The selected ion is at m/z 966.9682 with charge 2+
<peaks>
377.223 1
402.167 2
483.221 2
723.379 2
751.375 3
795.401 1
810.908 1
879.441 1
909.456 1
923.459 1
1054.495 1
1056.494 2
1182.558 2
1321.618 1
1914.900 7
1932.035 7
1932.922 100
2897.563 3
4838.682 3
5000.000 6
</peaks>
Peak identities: y6 795.401 | y7 +Q 923.459 | y8 +M 1054.495 | y9 +Q 1182.558 | y15^2 909.456 | b4 402.167 | b7 +VLH 751.375 | b8 +Q 879.441 | b5-H2O 483.221 | a7 723.379 | precursor 1932.922
Best match: DAQSVLHQMQYQQQTK
Match confidence: 0.90
PTMs: none
Error: +3.0 ppm
Intensity explained: 79%
Observed mass: 1931.922 Da

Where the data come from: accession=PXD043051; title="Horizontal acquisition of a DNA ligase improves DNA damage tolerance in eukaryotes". The biological source of the sample is Adineta vaga. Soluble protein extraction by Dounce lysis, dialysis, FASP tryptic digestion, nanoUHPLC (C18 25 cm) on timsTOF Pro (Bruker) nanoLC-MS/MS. The sample: material: whole animal soluble protein extract. Proteins were subjected to digestion with trypsin. These spectra were measured on timsTOF Pro.